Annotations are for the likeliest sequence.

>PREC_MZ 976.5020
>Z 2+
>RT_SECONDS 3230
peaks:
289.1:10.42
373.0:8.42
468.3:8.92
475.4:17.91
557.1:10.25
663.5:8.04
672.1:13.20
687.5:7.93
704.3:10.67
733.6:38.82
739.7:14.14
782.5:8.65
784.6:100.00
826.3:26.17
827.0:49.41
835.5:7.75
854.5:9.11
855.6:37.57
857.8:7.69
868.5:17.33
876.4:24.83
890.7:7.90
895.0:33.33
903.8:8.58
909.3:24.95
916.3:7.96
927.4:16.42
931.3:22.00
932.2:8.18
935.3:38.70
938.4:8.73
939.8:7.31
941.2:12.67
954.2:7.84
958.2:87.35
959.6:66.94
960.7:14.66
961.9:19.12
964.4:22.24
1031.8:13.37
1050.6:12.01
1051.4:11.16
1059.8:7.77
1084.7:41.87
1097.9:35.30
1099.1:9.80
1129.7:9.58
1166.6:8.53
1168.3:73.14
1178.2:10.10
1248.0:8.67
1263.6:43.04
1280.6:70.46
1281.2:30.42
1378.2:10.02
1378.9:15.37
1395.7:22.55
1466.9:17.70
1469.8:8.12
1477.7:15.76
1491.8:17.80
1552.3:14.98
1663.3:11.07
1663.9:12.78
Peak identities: y2 at 289.1, b4-H2O at 468.3, y3 at 475.4, y5 at 687.5, y6 at 784.6, y15²⁺ at 827.0, y7 at 855.6, b8 at 868.5, y10 at 1084.7, b11 at 1097.9, y12 at 1280.6, b14 at 1378.9, y13 at 1395.7, y14 at 1466.9, b15 at 1477.7, b16 at 1663.9
Match: EAVWADPVTGAAPIVWNR (99%)
PTMs: none
Theoretical neutral mass: 1950.9952 Da
Matched intensity: 35%
Measured neutral mass: 1950.989 Da
Order not shown by the fragments: E1-V3, P7-V8, T9-A11, N17-R18

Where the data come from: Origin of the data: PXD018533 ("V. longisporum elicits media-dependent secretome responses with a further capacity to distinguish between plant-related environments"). Sample organism: Verticillium longisporum. Conditions of this sample: strain: Vl43; material: culture supernatant (exoproteome); medium: simulated xylem medium; time: 4 days in test medium after 4 days pre-culture. For digestion, trypsin was used. Acquisition: CID on LTQ Orbitrap Velos. Fragments were measured at unit resolution, so match them within 0.5 m/z.